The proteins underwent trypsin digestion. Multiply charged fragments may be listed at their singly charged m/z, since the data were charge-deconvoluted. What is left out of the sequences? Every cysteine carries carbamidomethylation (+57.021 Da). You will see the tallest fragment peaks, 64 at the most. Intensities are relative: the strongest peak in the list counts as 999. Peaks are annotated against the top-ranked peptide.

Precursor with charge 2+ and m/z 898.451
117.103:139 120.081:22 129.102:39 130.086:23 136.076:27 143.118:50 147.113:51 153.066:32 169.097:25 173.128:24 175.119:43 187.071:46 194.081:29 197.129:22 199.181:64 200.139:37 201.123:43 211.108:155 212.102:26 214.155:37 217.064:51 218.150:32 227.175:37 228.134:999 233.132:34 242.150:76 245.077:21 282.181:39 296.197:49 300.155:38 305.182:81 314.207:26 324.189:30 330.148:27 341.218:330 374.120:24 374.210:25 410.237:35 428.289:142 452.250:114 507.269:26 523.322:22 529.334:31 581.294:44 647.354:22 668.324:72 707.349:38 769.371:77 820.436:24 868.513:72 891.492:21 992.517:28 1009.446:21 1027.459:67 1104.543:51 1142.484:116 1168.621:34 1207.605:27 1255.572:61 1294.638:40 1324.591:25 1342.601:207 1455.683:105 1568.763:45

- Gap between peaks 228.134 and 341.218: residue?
  The spacing of 113.084 matches leucine or isoleucine (L/I), whose residue mass is 113.084.

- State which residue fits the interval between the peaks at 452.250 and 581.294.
  Gap: 129.044 | Match: glutamate (E) | Residue mass: 129.043

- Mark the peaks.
  y1 +K at 147.113; y2 +A at 218.150; y3 +S at 305.182; y4 +F at 452.250; y5 +E at 581.294; y6 +S at 668.324; y7 +T at 769.371; y9 +EE at 1027.459; y10 +D at 1142.484; y11 +L at 1255.572; y12 +S at 1342.601; y13 +I at 1455.683; y14 +I at 1568.763; b2 +VQ at 228.134; b3 +I at 341.218; y1-H2O at 129.102; y1-NH3 at 130.086; y2-NH3 at 201.123; y9-H2O at 1009.446; y12-H2O at 1324.591; b2-NH3 at 211.108; b3-NH3 at 324.189; b5-H2O at 523.322; a2 at 200.139; internal II-CO at 199.181; internal QI-CO at 214.155; internal II at 227.175; internal QI at 242.150; internal DE at 245.077; internal IIS-H2O at 296.197; internal IIS at 314.207; internal DEE at 374.120; F immonium at 120.081

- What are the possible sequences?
  1) VQIISLDEETSEFSAK	confident, 99%

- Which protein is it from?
  DDB1- and CUL4-associated factor 7 (LOC118265273, A0A2H1W9M2, Spodoptera frugiperda), residues 57 to 72.

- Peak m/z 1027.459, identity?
  That peak, m/z 1027.459, is y9: the last 9 residues (EETSEFSAK), charge 1+.

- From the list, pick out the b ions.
  b2 and b3.

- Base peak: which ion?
  Assignment for m/z 228.134: b2, i.e. the first 2 residues (VQ), charge 1+.